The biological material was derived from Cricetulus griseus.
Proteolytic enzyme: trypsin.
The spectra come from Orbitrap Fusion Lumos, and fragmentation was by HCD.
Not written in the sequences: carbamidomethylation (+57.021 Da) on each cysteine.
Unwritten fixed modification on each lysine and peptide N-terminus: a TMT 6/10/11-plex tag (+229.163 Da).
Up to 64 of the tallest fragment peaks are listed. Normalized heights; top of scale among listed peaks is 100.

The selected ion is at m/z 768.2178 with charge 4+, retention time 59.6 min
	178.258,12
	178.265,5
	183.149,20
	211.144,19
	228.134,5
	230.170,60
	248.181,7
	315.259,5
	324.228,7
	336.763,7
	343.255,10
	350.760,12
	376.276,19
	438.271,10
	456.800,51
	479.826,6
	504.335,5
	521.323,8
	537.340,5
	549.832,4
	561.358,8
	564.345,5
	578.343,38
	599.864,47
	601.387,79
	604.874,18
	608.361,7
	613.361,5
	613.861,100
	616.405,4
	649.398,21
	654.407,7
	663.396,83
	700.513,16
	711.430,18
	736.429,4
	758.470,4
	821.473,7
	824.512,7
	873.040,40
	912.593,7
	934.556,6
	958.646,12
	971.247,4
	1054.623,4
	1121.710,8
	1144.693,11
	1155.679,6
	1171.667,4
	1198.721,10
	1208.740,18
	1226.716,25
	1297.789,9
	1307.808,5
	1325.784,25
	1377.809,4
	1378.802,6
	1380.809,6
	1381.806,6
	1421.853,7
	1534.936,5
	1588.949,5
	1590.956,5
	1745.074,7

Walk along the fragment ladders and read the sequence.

The precursor, m/z 768.2178 with charge state 4+, has neutral mass 3068.842 Da.

The y-ion series, read from the C-terminus, with a start of 19.018 (water plus a proton):
y1 376.276: +357.258 = K(+229.16)
y2 504.335: +128.059 = Q
y3 601.387: +97.052 = P
y4 958.646: +357.259 = K(+229.16)
y5 1121.710: +163.064 = Y
y6 1208.740: +87.030 = S
y7 1307.808: +99.068 = V
y8 1421.853: +114.045 = N
y9 1534.936: +113.083 = L/I
y11 1745.074: +210.138 = possibly L/I + P
From the last y ion up to MH+: 1324.78 = unidentified residues

b ladder, read from the N-terminal end, beginning with a proton (1.007):
b1 343.255: +342.248 = L/I with the terminal +229.16
b2 700.513: +357.258 = K(+229.16)
b4 912.593: +212.080 = possibly D + P
b 1155.679: +243.086 = possibly D + Q, or E + N, or G + W
b 1226.716: +71.037 = A
b 1325.784: +99.068 = V

The steps fix LK[212.080][243.086]AV[210.138]LNVSYKPQK, where a mass stands for residues that they leave open. Mass does not tell L from I, so L stands for either.

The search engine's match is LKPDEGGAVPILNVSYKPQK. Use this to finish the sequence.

212.080: PD, 212.080 by calculation
243.086: EGG, 243.086 by calculation
210.138: PI, 210.137 by calculation
Its calculated mass is 3068.841 Da, and the precursor gives 3068.842.

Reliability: 0.99
Peaks accounted for: y1+ (376.276), y2+ (504.335), y3+ (601.387), y4+ (958.646), y4++ (479.826), y5+ (1121.710), y5++ (561.358), y6+ (1208.740), y6++ (604.874), y7+ (1307.808), y7++ (654.407), y8+ (1421.853), y8++ (711.430), y9+ (1534.936), y10++ (824.512), y11+ (1745.074), y11++ (873.040), b1+ (343.255), b2+ (700.513), b2++ (350.760), b4+ (912.593), b4++ (456.800), b5++ (521.323), b6++ (549.832), b7+ (1155.679), b7++ (578.343), b8+ (1226.716), b8++ (613.861), b9+ (1325.784), b9++ (663.396), a1+ (315.259), a8+ (1198.721), a9+ (1297.789), internal PI-CO (183.149), internal PI (211.144), internal LN (228.134), internal PIL (324.228), internal PILN (438.271), internal PILNV (537.340), internal SYK (608.361), intact tag (230.170)